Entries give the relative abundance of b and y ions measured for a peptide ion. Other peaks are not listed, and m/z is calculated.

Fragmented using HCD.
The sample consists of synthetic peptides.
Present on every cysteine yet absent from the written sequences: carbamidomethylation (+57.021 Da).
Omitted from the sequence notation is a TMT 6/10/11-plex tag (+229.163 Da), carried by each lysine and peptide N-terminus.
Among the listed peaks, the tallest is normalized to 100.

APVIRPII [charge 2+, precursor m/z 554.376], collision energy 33
(132.102,1) "y1"
(245.186,2) "y2"
(301.207,100) "b1"
(342.239,22) "y3"
(383.760,93) "b5^2+"
(398.260,2) "b2"
(404.276,3) "y7^2+"
(432.287,3) "b6^2+"
(488.829,28) "b7^2+"
(497.328,40) "b3"
(498.340,100) "y4"
(610.413,16) "b4"
(611.424,9) "y5"
(710.492,2) "y6"
(766.514,4) "b5"
(807.545,75) "y7"

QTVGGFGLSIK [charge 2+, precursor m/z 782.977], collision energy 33
(358.229,96) "b1"
(376.276,100) "y1"
(459.276,60) "b2"
(489.360,26) "y2"
(558.345,45) "b3"
(576.392,41) "y3"
(604.366,1) "y10^2+"
(615.366,19) "b4"
(672.388,16) "b5"
(689.476,7) "y4"
(746.497,26) "y5"
(819.456,15) "b6"
(876.478,12) "b7"
(893.566,7) "y6"
(950.587,10) "y7"
(989.562,13) "b8"
(1007.609,35) "y8"
(1076.594,11) "b9"
(1106.677,13) "y9"
(1189.678,7) "b10"
(1207.725,21) "y10"

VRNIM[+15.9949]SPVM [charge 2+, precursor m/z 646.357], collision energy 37
(150.058,49) "y1"
(249.127,33) "y2"
(329.239,20) "b1"
(346.180,100) "y3"
(356.737,47) "b4^2+"
(430.255,56) "b5^2+"
(433.212,18) "y4"
(473.771,84) "b6^2+"
(485.340,13) "b2"
(522.297,71) "b7^2+"
(571.831,67) "b8^2+"
(599.383,47) "b3"
(712.467,36) "b4"
(859.502,24) "b5"
(946.534,51) "b6"

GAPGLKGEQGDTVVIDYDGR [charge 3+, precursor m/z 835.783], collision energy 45
(175.119,15) "y1"
(232.140,100) "y2"
(287.192,30) "b1"
(347.167,4) "y3"
(358.229,27) "b2"
(455.282,1) "b3"
(491.826,6) "b6^2+"
(510.231,35) "y4"
(512.303,12) "b4"
(520.337,3) "b7^2+"
(584.858,8) "b8^2+"
(625.258,6) "y5"
(625.387,8) "b5"
(648.887,4) "b9^2+"
(677.398,2) "b10^2+"
(734.912,24) "b11^2+"
(738.342,5) "y6"
(785.435,8) "b12^2+"
(834.970,2) "b13^2+"
(837.410,4) "y7"
(936.479,3) "y8"
(1037.526,11) "y9"
(1209.575,3) "y11"
(1337.633,1) "y12"
(1523.697,2) "y14"

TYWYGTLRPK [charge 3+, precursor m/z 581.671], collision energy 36
(237.168,11) "y2^2+"
(315.218,3) "y3^2+"
(331.218,16) "b1"
(371.760,5) "y4^2+"
(376.276,27) "y1"
(450.795,5) "y6^2+"
(473.328,100) "y2"
(494.281,22) "b2"
(532.327,8) "y7^2+"
(625.366,19) "y8^2+"
(635.843,19) "b8^2+"
(680.361,35) "b3"
(684.369,3) "b9^2+"
(706.898,32) "y9^2+"
(843.424,16) "b4"
(900.583,11) "y6"
(1001.493,19) "b6"
(1063.646,14) "y7"
(1114.577,5) "b7"
(1249.725,8) "y8"

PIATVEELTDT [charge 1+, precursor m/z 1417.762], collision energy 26
(440.307,16) "b2"
(511.344,16) "b3"
(612.392,19) "b4"
(711.460,32) "b5"
(840.503,48) "b6"
(969.545,73) "b7"
(1082.630,94) "b8"
(1183.677,55) "b9"
(1298.704,100) "b10"

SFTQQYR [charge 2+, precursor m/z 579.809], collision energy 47
(175.119,100) "y1"
(317.202,48) "b1"
(338.182,21) "y2"
(464.271,59) "b2"
(466.241,8) "y3"
(565.318,47) "b3"
(594.299,5) "y4"
(693.377,34) "b4"
(695.347,9) "y5"
(821.435,10) "b5"
(842.416,9) "y6"

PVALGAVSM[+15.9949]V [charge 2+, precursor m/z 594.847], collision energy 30
(118.086,1) "y1"
(265.122,29) "y2"
(352.154,34) "y3"
(426.291,6) "b2"
(451.222,3) "y4"
(497.328,15) "b3"
(610.413,23) "b4"
(667.434,33) "b5"
(738.471,100) "b6"
(837.540,73) "b7"
(924.572,26) "b8"

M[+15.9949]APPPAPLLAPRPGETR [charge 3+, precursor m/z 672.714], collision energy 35
(175.119,25) "y1"
(276.167,100) "y2"
(377.206,21) "b1"
(406.722,4) "y7^2+"
(448.243,29) "b2"
(545.295,4) "b3"
(559.283,12) "y5"
(603.851,12) "y11^2+"
(687.896,17) "y13^2+"
(736.423,46) "y14^2+"
(784.949,100) "y15^2+"
(810.438,25) "b6"
(812.437,8) "y7"
(820.468,38) "y16^2+"
(870.987,17) "b15^2+"
(883.474,4) "y8"
(1206.695,8) "y11"
(1374.785,8) "y13"
(1471.838,4) "y14"

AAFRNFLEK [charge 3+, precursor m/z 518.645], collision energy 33
(338.211,4) "b4^2+"
(372.244,1) "b2"
(376.276,4) "y1"
(395.232,2) "b5^2+"
(505.318,9) "y2"
(518.311,38) "y6^2+"
(519.313,100) "b3"
(525.308,1) "b7^2+"
(589.830,2) "b8^2+"
(618.402,3) "y3"
(627.364,1) "y8^2+"
(765.471,2) "y4"
(879.514,1) "y5"